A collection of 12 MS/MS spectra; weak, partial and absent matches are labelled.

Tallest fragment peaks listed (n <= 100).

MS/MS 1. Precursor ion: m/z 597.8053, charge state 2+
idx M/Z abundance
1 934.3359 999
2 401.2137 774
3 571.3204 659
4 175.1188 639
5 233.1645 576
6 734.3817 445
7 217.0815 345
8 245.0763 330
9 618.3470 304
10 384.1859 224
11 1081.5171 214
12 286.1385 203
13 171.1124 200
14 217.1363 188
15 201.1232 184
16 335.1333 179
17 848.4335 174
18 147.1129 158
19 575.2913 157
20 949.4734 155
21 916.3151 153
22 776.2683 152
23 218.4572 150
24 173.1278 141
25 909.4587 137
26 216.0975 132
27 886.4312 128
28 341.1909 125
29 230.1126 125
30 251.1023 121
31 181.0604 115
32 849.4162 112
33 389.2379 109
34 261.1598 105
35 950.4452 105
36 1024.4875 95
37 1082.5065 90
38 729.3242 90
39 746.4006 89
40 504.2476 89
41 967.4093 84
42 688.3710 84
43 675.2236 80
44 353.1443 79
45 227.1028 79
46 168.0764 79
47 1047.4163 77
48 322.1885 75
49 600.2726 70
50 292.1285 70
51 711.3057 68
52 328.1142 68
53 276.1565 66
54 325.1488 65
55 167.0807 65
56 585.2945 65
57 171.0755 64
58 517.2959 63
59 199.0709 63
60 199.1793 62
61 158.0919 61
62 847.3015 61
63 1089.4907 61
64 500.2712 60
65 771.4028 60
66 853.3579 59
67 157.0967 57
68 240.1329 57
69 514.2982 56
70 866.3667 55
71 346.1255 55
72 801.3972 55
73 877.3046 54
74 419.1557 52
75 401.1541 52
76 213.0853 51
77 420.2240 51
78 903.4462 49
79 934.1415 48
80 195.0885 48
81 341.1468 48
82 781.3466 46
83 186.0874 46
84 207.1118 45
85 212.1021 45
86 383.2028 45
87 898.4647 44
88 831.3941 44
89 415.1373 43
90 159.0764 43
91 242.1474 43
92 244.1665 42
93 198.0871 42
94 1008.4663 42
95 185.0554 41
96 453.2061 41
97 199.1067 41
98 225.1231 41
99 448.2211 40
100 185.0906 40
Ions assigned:
mz,ion
147.1129,y1
171.1124,b2
276.1565,y2
286.1385,b3
389.2379,y3
500.2712,y4-NH3
517.2959,y4
618.3470,y5
746.4006,y6
909.4587,y7
1024.4875,y8
1081.5171,y9
Rank 1: LGDYQTQLEK, 0.90

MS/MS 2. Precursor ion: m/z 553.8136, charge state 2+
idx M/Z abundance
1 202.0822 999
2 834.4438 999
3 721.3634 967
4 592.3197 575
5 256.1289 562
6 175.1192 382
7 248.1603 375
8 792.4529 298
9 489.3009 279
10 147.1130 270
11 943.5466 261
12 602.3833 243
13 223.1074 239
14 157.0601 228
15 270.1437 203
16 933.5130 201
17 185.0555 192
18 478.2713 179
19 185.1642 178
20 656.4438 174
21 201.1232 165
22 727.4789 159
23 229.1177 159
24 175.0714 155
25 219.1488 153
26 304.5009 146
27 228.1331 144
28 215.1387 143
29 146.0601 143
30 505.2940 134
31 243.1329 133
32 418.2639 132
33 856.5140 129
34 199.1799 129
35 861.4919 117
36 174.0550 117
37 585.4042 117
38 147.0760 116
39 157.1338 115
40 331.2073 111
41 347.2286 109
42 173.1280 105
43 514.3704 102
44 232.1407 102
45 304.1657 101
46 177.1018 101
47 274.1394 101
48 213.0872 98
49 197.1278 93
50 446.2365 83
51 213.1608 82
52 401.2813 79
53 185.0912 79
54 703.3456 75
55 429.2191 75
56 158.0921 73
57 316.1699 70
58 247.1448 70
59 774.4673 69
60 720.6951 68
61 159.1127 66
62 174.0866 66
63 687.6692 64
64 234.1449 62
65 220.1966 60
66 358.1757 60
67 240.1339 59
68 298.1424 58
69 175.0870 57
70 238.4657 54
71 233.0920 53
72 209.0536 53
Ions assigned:
mz,ion
158.0921,y1-NH3
175.1192,y1
223.1074,a2
233.0920,b2-H2O
401.2813,y3
514.3704,y4
585.4042,y5
656.4438,y6
727.4789,y7
856.5140,y8
943.5466,y9
Rank 1: YSEAAALLIR, 0.90

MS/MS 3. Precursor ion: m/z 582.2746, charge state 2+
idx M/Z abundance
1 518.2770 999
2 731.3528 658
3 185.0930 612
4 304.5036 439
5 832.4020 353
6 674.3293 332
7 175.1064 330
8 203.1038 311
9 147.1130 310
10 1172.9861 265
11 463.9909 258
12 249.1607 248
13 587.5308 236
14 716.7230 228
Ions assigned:
mz,ion
147.1130,y1
175.1064,a2
185.0930,b2-H2O
203.1038,b2
674.3293,y6
731.3528,y7
832.4020,y8
Rank 1: TTETGPDSEVK, 0.99

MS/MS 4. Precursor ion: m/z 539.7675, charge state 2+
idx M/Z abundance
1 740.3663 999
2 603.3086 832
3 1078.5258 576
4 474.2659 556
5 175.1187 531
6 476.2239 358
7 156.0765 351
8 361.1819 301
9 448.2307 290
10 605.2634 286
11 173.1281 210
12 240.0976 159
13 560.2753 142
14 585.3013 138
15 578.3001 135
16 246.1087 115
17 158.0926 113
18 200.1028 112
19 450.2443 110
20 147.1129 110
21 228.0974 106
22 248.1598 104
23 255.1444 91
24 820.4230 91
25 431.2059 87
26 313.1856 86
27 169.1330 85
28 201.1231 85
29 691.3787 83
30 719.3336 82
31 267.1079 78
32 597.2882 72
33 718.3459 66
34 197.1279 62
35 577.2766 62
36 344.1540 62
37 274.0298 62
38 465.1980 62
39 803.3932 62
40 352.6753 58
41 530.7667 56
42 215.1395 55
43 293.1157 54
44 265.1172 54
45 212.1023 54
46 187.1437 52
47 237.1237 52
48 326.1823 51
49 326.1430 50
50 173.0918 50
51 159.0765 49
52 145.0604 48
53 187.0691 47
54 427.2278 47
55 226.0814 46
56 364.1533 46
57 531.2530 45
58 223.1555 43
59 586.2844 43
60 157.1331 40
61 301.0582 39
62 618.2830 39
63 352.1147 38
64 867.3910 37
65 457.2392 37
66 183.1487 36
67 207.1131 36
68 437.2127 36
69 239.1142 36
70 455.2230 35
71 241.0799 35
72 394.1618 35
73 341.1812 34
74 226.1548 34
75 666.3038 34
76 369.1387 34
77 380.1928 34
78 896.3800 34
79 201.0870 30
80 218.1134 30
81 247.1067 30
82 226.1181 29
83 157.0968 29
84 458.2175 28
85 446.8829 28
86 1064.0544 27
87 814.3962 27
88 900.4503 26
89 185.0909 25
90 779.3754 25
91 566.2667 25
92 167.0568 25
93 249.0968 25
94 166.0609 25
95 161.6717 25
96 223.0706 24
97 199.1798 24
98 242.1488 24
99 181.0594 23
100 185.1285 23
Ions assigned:
mz,ion
158.0926,y1-NH3
159.0765,internal-GE-CO
175.1187,y1
187.0691,internal-GE
226.0814,b2
239.1142,internal-HE-CO
249.0968,internal-HE-H2O
267.1079,internal-HE
344.1540,y3-NH3
361.1819,y3
380.1928,internal-LHE
427.2278,y7^2
437.2127,internal-HEIG
448.2307,a4
457.2392,y4-NH3
458.2175,b4-H2O
474.2659,y4
476.2239,b4
531.2530,precursor-NH3^2
585.3013,y5-H2O
586.2844,y5-NH3
603.3086,y5
605.2634,b5
718.3459,b6
740.3663,y6
1078.5258,precursor
Rank 1: [-17.0265]-QNLHEIGER, 0.99

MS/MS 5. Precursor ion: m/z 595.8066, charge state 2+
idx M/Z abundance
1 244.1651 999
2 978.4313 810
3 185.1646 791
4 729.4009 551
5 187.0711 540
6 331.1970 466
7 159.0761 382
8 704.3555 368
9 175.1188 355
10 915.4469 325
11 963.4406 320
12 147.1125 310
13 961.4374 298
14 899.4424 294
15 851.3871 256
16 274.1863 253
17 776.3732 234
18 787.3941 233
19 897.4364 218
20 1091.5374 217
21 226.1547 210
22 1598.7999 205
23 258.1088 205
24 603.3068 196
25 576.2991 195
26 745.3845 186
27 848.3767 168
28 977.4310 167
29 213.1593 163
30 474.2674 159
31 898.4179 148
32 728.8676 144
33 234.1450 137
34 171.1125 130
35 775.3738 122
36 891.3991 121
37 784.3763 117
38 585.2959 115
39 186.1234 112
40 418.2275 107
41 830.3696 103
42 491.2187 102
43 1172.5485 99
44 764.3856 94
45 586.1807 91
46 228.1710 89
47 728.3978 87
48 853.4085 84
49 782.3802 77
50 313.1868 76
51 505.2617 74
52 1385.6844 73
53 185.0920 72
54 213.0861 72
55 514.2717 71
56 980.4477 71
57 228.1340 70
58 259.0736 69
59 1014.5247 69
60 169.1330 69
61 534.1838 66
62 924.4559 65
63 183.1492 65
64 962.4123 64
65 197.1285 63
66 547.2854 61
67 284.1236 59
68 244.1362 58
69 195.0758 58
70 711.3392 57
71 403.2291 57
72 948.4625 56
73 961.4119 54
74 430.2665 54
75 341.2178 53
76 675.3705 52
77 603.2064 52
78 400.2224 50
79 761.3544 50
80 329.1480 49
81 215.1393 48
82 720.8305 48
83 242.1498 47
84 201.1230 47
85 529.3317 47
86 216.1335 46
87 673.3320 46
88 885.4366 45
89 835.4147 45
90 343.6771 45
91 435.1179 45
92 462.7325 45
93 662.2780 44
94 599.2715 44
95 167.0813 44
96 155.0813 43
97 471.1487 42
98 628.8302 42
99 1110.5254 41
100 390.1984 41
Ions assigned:
mz,ion
147.1125,y1
226.1547,y2-H2O
228.1710,b2
244.1651,y2
400.2224,b4
430.2665,y4
529.3317,y5
662.2780,b6
761.3544,b7
784.3763,b8-CH4SO
830.3696,b8-H2O
848.3767,b8
899.4424,y9-CH4SO
963.4406,y9
1091.5374,y10
Rank 1: VKGDM[+15.9949]DVSVPK, 0.99

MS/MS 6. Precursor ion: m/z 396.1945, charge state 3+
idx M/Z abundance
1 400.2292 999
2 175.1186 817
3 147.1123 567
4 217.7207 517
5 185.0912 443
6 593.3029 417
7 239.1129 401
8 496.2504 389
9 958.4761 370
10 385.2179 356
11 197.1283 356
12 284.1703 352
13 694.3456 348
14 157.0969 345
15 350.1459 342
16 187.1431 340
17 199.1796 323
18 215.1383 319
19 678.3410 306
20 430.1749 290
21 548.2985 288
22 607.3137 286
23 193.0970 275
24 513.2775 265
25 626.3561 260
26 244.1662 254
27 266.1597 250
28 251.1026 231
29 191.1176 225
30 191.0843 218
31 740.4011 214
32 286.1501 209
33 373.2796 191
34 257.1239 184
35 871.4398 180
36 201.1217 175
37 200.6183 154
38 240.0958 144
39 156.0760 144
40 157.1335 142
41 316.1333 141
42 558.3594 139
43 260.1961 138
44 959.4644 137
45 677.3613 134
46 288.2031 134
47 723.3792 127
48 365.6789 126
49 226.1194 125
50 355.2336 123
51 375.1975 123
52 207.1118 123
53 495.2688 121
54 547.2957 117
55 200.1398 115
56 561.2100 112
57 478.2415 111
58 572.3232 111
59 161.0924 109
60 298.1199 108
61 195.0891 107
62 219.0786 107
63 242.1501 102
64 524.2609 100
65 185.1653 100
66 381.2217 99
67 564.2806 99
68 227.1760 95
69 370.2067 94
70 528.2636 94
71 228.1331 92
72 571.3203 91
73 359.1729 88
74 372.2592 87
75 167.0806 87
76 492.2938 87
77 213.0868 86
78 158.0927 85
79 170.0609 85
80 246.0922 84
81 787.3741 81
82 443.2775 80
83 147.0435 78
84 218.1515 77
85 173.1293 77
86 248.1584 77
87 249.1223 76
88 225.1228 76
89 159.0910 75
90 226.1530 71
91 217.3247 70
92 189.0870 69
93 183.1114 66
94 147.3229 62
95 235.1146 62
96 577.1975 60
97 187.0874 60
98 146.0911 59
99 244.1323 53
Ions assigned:
mz,ion
147.1123,y1
266.1597,y2-H2O
284.1703,y2
298.1199,b3-H2O
316.1333,b3
385.2179,y3
495.2688,y4-H2O
496.2504,y4-NH3
513.2775,y4
528.2636,y9^2
561.2100,b5
626.3561,y5
723.3792,y6-NH3
740.4011,y6
871.4398,y7
958.4761,y8
Rank 1: MPSMNIQTHK, 0.99

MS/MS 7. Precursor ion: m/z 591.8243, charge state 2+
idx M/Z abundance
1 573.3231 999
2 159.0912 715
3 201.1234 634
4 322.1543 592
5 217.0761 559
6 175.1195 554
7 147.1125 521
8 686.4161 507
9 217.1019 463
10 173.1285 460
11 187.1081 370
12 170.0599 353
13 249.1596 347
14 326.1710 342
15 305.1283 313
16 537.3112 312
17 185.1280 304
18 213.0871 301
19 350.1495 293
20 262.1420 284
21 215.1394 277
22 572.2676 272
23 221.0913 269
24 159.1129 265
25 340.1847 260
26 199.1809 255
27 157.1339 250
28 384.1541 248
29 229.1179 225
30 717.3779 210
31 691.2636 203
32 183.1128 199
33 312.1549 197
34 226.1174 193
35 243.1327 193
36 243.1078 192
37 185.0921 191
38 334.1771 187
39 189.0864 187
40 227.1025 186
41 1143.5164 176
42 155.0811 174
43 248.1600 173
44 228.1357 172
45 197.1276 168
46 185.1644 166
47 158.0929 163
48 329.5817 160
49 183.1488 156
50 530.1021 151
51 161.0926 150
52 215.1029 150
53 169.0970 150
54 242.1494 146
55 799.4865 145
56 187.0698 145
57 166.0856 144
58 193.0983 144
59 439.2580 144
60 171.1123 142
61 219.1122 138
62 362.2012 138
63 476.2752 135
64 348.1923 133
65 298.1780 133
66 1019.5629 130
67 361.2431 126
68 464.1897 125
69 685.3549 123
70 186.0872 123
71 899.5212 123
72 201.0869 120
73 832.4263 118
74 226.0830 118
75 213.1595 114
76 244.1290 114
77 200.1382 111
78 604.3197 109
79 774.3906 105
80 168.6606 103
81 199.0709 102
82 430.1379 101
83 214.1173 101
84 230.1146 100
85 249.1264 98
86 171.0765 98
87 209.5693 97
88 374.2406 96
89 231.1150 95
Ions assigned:
mz,ion
147.1125,y1
193.0983,a2
221.0913,b2
248.1600,y2
361.2431,y3
384.1541,b3
476.2752,y4
573.3231,y5
799.4865,y7
Rank 1: YGYILPDITK, 0.99

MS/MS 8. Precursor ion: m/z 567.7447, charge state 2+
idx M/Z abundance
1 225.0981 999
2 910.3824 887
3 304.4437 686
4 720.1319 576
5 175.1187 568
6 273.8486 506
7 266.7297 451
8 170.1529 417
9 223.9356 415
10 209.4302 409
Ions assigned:
mz,ion
175.1187,y1
225.0981,b2
910.3824,y8
Rank 1: SHPSDESGYR, 0.60

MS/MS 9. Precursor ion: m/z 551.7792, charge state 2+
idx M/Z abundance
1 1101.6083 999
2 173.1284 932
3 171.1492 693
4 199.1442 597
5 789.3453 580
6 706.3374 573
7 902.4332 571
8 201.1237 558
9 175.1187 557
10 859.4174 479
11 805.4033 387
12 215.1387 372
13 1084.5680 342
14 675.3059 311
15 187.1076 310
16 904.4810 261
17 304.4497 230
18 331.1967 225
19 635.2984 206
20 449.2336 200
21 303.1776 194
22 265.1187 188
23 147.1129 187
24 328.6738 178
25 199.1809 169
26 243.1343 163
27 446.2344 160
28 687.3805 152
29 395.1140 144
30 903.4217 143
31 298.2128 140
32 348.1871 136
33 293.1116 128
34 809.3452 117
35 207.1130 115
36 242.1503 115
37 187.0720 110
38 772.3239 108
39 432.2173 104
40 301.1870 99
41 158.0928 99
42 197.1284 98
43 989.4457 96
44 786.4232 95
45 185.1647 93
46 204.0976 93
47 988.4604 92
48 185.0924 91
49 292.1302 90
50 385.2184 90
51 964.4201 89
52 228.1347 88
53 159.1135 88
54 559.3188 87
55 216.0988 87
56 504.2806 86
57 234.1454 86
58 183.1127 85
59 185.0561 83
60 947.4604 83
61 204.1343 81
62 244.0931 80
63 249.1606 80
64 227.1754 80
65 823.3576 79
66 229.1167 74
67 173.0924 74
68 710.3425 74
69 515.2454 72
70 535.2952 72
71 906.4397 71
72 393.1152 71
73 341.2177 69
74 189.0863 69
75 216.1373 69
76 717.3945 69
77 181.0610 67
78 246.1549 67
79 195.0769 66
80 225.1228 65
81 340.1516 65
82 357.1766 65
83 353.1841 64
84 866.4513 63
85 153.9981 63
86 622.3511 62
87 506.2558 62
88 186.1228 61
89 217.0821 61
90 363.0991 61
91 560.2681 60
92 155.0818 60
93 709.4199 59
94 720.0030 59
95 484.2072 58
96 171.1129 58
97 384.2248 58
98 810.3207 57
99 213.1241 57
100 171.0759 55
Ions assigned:
mz,ion
158.0928,y1-NH3
173.1284,a2
175.1187,y1
183.1127,b2-H2O
201.1237,b2
303.1776,y2
341.2177,internal-ILN
432.2173,y3
675.3059,y5
772.3239,y6-NH3
789.3453,y6
902.4332,y7
Rank 1: SILNNEEQR, 0.99

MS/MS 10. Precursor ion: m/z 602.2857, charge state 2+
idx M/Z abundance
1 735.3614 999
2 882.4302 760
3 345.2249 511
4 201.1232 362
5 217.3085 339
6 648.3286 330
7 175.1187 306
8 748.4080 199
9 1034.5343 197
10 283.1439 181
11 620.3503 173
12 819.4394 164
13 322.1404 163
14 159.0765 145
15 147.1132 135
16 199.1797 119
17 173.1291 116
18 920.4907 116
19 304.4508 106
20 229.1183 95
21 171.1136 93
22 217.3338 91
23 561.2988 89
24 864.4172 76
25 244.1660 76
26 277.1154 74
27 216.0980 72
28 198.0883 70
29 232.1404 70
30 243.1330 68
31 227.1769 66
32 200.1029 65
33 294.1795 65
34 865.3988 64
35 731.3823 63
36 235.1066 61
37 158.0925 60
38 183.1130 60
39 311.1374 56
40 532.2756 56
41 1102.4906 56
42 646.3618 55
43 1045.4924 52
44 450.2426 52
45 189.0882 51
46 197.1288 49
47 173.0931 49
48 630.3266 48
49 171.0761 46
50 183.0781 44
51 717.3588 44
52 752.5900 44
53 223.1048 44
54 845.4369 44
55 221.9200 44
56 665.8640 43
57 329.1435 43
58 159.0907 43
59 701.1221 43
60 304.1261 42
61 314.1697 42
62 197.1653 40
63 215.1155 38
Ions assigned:
mz,ion
158.0925,y1-NH3
159.0765,b2
171.0761,internal-ST-H2O
171.1136,internal-LG
175.1187,y1
189.0882,internal-ST
201.1232,internal-DL-CO
215.1155,y2-NH3
229.1183,internal-DL
232.1404,y2
235.1066,internal-FS
283.1439,internal-YF-CO
304.1261,b3-H2O
311.1374,internal-YF
322.1404,b3
345.2249,y3
561.2988,y5
648.3286,y6
717.3588,y7-H2O
735.3614,y7
864.4172,y8-H2O
865.3988,y8-NH3
882.4302,y8
1045.4924,y9
Rank 1: TGYFSSTDLGR, 0.99

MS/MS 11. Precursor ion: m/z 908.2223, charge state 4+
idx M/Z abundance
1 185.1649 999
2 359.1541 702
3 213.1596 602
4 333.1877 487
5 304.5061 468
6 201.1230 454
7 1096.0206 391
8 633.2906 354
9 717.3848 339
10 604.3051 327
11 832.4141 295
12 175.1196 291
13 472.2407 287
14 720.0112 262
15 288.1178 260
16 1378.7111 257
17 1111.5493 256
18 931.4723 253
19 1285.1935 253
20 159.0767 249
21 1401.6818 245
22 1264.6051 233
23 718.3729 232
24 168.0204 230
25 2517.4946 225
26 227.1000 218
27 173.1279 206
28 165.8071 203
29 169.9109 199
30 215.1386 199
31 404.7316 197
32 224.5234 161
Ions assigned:
mz,ion
175.1196,y1
185.1649,a2
213.1596,b2
288.1178,internal-SAE
333.1877,y3
359.1541,internal-SAEA
604.3051,y6
717.3848,y7
832.4141,y8
Rank 1: VLSAEALKPGM[+15.9949]LLTGTVSSLEDHGYLVDIGVDGTR, 0.60

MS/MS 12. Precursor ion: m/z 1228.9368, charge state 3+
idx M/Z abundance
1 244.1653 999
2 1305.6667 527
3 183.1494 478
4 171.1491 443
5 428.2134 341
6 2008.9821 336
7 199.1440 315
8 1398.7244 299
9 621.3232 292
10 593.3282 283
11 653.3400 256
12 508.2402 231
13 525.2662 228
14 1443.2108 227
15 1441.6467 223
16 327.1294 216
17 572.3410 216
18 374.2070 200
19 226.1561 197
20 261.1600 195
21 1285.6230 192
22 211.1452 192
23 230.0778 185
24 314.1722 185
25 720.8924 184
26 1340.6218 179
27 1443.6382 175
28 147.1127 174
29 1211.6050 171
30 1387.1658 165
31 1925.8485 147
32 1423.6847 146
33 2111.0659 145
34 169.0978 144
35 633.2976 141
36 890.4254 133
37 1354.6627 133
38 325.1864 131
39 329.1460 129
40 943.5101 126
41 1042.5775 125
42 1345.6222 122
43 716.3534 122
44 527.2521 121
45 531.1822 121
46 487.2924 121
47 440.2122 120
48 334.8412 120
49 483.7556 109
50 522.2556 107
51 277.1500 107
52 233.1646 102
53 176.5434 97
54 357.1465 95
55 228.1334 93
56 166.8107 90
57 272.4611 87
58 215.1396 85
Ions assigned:
mz,ion
147.1127,y1
171.1491,a2
199.1440,b2
226.1561,y2-H2O
244.1653,y2
314.1722,b3
325.1864,internal-NPI
327.1294,internal-DNP
329.1460,internal-VDN
374.2070,internal-PIY
428.2134,b4
440.2122,internal-DNPI
487.2924,internal-PIYL
508.2402,b5-NH3
525.2662,b5
572.3410,y5
621.3232,b6-NH3
943.5101,y8
1042.5775,y9
1211.6050,y23^2
2008.9821,y18
Rank 1: VVDNPIYLSDM[+15.9949]GAALTGAESHELQDVLEETNIPK, 0.90

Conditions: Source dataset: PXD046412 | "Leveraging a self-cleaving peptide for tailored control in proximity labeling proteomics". Source species: Homo sapiens. The study tests a T2A self-cleaving peptide and a non-cleavable mutant as matched controls for TurboID proximity labeling, so that the protein of interest is present in both experimental and control setups. It is applied to find interactors of the glucocorticoid receptor and the SARS-CoV-2 nucleocapsid and NSP7 proteins in doxycycline-inducible human cells. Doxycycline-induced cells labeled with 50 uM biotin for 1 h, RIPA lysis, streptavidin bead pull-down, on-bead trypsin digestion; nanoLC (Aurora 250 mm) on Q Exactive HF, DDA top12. Digest: trypsin. Instrument | Q Exactive HF. Fragment peaks have been charge-reduced to 1+ wherever their charge could be determined.